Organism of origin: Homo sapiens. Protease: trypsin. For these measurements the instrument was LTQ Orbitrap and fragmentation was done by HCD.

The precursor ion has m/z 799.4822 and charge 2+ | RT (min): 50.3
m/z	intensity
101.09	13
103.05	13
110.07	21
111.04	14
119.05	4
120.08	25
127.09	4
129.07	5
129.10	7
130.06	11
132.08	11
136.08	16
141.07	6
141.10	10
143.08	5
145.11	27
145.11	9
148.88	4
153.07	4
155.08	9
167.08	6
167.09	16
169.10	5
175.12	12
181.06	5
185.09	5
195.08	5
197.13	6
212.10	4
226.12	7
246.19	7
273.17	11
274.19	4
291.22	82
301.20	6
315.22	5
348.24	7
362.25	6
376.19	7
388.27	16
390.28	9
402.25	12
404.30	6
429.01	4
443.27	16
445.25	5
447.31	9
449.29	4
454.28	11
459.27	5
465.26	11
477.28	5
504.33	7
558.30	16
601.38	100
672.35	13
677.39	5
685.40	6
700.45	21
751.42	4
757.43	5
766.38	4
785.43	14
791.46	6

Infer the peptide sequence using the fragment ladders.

Precursor: m/z 799.4822; charge: 2+; neutral mass: 1596.950 Da.

y series | from C-terminus | start H2O + H+ (19.018):
y1 291.22: +272.20 = K(+144.10)
y2 390.28: +99.06 = V
y3 447.31: +57.03 = G
y4 504.33: +57.02 = G
y5 601.38: +97.05 = P
y6 700.45: +99.07 = V
Last y ion to MH+: 897.51 = unidentified residues

b series, N-terminal end first, starting from the mass of a proton (1.007):
b1 273.17: +272.16 = Q with the terminal +144.10
b3 443.27: +170.10 = a gap consistent with A + V, or G + L/I
b4 558.30: +115.03 = D
b5 672.35: +114.05 = N
b6 785.43: +113.08 = L/I

b 785.43 plus y 700.45 differs from the neutral mass plus two protons by 113.08 = L/I

So far the sequence reads (itraq4)-Q[170.10]DNLLVPGGVK(itraq4), with masses in place of the unread parts. I and L are not distinguished.

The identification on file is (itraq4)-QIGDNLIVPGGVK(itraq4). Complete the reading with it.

170.10 Da is IG, whose residues add up to 170.106.
Whole peptide: calculated 1596.944 Da, measured 1596.950.

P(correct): 0.99
Fragment assignments: 127.09 is PG-CO internal | 155.08 is PG internal | 197.13 is VP internal | 212.10 is PGG internal | 273.17 is b1 | 274.19 is y1-NH3 | 291.22 is y1 | 390.28 is y2 | 443.27 is b3 | 447.31 is y3 | 504.33 is y4 | 558.30 is b4 | 601.38 is y5 | 672.35 is b5 | 700.45 is y6 | 757.43 is a6 | 785.43 is b6